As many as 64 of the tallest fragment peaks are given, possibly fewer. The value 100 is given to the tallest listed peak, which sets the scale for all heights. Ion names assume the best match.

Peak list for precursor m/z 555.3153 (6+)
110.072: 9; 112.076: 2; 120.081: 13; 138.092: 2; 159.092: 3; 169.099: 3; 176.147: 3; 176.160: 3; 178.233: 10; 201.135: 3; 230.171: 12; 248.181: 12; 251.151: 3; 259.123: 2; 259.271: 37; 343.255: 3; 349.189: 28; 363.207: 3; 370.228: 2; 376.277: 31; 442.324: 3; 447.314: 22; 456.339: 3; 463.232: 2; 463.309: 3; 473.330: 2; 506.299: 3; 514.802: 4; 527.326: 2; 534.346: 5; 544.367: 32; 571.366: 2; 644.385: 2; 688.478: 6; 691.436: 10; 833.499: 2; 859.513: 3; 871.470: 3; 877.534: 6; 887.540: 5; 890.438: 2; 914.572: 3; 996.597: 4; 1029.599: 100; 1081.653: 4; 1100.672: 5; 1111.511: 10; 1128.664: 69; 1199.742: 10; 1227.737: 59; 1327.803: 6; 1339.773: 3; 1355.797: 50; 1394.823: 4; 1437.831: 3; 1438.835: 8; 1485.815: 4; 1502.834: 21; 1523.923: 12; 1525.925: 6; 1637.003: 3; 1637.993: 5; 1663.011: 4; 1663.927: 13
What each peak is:
immonium H: 110.072
immonium F: 120.081
int. PA: 169.099
whole tag: 230.171
int. LH: 251.151
y1: 376.277
y2: 447.314
int. PDLH: 463.232
b5-H2O++: 506.299
y3: 544.367
b2: 688.478
y4: 691.436
y6: 877.534
b4: 914.572
b5: 1029.599
a6: 1100.672
b6: 1128.664
a7: 1199.742
b7: 1227.737
a8: 1327.803
y10: 1339.773
b8: 1355.797
b9-CH4SO: 1438.835
b9-NH3: 1485.815
b9: 1502.834
Candidate peptides:
1. [TMT6plex]-TK[TMT6plex]PEDVVQM[Oxidation]LLSATPDLHSVFPAK[TMT6plex] (99%)
Share of listed intensity explained: 69%
Cleavages seen: 13 of 23
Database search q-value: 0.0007
Taxon: Bacillus subtilis
Measured neutral mass: 3325.848 Da

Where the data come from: Sample from Bacillus subtilis PY79. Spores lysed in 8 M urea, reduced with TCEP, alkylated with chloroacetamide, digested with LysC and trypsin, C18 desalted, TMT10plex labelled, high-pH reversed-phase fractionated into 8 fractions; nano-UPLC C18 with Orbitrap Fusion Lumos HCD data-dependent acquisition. Sample conditions: strain: PY79; material: mature spores; extract: high pH reversed-phase peptide fraction; fraction: 7. The peptides result from digestion with trypsin.